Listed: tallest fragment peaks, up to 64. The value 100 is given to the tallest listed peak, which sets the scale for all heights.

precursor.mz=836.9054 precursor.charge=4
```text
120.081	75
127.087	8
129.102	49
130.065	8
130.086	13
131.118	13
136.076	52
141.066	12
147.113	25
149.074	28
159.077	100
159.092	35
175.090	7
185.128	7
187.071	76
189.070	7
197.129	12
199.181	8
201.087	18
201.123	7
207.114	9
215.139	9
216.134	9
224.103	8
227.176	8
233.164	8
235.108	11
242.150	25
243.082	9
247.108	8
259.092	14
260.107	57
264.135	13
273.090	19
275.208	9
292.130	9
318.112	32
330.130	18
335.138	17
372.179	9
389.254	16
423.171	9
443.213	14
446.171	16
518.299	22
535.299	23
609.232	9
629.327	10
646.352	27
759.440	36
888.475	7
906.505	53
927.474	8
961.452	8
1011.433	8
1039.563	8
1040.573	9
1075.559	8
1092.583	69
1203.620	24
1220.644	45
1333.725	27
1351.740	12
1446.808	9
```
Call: DAMQYASESKDTELAEELLQWFLQENKK [firm, 99%]
PTMs: none
Formula: C147H226N36O51S
Monoisotopic mass: 3343.5918 Da
Error: +0.2 ppm
Matched intensity: 81%
Cleavages seen: 16 of 27
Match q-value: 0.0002
Measured neutral mass: 3343.592 Da
Fragment annotation:
```text
120.081	75 immonium F
127.087	8 ?
129.102	49 y1-H2O
130.065	8 ?
130.086	13 y1-NH3
131.118	13 ?
136.076	52 immonium Y
141.066	12 ?
147.113	25 y1
149.074	28 ?
159.077	100 a2
159.092	35 immonium W
175.090	7 ?
185.128	7 int. LA
187.071	76 b2
189.070	7 ?
197.129	12 ?
199.181	8 int. LL-CO
201.087	18 int. AE
201.123	7 ?
207.114	9 int. YA-CO
215.139	9 ?
216.134	9 int. SK
224.103	8 ?
227.176	8 int. LL
233.164	8 ?
235.108	11 int. YA
242.150	25 int. LQ
243.082	9 ?
247.108	8 ?
259.092	14 int. EE
260.107	57 int. MQ
264.135	13 int. QY-CO
273.090	19 ?
275.208	9 y2
292.130	9 int. QY
318.112	32 b3
330.130	18 int. AEE
335.138	17 ?
372.179	9 int. EEL
389.254	16 y3
423.171	9 int. MQY
443.213	14 int. ELAE
446.171	16 b4
518.299	22 y4
535.299	23 ?
609.232	9 b5
629.327	10 y5-NH3
646.352	27 y5
759.440	36 y6
888.475	7 y14++
906.505	53 y7
927.474	8 ?
961.452	8 ?
1011.433	8 ?
1039.563	8 ?
1040.573	9 ?
1075.559	8 y8-NH3
1092.583	69 y8
1203.620	24 y9-NH3
1220.644	45 y9
1333.725	27 y10
1351.740	12 ?
1446.808	9 y11
```

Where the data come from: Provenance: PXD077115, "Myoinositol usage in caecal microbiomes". organism=Gallus gallus. Digestion protease: trypsin. Instrument = Q Exactive HF; fragmentation = HCD.